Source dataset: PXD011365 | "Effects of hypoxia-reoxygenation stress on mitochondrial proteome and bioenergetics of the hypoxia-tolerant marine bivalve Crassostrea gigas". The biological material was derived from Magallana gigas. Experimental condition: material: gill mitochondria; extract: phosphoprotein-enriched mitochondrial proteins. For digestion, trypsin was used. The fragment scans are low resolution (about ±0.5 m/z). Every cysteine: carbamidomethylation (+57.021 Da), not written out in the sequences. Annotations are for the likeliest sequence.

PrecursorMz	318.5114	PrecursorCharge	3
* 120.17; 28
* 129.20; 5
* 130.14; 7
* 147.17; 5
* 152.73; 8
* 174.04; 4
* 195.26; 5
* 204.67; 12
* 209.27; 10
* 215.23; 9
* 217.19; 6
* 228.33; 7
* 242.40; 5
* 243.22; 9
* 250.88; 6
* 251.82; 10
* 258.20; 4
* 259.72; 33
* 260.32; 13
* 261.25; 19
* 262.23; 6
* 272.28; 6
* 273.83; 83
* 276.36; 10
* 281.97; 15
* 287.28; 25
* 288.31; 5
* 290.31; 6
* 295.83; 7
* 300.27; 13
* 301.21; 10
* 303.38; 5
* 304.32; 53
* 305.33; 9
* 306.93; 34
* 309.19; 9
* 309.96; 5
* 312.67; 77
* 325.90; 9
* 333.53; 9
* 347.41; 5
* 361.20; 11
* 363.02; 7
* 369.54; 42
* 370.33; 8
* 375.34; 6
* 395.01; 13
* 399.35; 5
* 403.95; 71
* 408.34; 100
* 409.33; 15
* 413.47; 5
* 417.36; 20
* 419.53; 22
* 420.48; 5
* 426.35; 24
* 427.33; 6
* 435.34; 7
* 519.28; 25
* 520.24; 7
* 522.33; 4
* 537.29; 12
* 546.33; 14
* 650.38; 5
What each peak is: 147.17 is y1 +K, 261.25 is y2 +N, 408.34 is y3 +F, 204.67 is y3^2, 537.29 is y4 +E, 650.38 is y5 +I, 325.90 is y5^2, 403.95 is y6^2 +R, 304.32 is b2 +FR, 417.36 is b3 +I, 209.27 is b3^2, 546.33 is b4 +E, 273.83 is b4^2, 347.41 is b5^2 +F, 129.20 is y1-H2O, 130.14 is y1-NH3, 243.22 is y2-H2O, 260.32 is y4-H2O^2, 287.28 is b2-NH3, 399.35 is b3-H2O, 276.36 is a2, 312.67 is precursor-H2O^3, 120.17 is immonium F, 409.33 is y3 isotope
Peptide call: FRIEFNK
Reliability: almost certain
Mods: none
Calculated monoisotopic mass: 952.5131 Da
Precursor error: -0.7 ppm
Intensity explained: 59%
Bonds covered: 6 of 6
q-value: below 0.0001
Order taken from the database: none